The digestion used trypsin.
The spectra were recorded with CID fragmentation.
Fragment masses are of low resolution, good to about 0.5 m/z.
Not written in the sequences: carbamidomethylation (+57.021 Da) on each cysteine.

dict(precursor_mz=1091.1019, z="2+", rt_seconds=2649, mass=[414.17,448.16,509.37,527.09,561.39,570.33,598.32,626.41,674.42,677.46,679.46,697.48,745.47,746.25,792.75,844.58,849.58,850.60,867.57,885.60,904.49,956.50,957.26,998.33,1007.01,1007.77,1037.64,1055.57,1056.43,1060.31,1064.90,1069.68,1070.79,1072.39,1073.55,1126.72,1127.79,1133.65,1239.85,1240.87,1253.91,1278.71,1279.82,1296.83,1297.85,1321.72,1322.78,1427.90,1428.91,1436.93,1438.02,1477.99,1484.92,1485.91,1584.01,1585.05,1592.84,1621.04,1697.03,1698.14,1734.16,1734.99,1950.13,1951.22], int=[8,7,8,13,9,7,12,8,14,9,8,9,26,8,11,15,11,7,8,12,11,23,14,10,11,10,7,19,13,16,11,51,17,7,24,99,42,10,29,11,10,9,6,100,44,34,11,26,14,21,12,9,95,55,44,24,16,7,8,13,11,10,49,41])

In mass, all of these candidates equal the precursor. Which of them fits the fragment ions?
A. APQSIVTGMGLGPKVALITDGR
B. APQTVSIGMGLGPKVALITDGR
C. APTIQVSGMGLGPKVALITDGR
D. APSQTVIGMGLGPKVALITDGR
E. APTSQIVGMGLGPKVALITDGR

E, sequence APTSQIVGMGLGPKVALITDGR.

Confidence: firm, 99%
Matched peaks: {"448.16": "y4", "561.39": "y5", "570.33": "a6", "598.32": "b6", "674.42": "y6", "679.46": "b7-18", "697.48": "b7", "745.47": "y7", "792.75": "y16^2", "844.58": "y8", "867.57": "b9-18", "885.60": "b9", "956.50": "y19^2", "998.33": "y20-18^2", "1037.64": "b11-18", "1055.57": "b11", "1056.43": "b11+i", "1069.68": "y10", "1070.79": "y10+i", "1126.72": "y11", "1127.79": "y11+i", "1239.85": "y12", "1240.87": "y12+i", "1296.83": "y13", "1297.85": "y13+i", "1427.90": "y14", "1428.91": "y14+i", "1436.93": "b15", "1438.02": "b15+i", "1484.92": "y15", "1485.91": "y15+i", "1584.01": "y16", "1585.05": "y16+i", "1621.04": "b17", "1697.03": "y17", "1734.16": "b18", "1734.99": "b18+i", "1950.13": "b20", "1951.22": "b20+i"}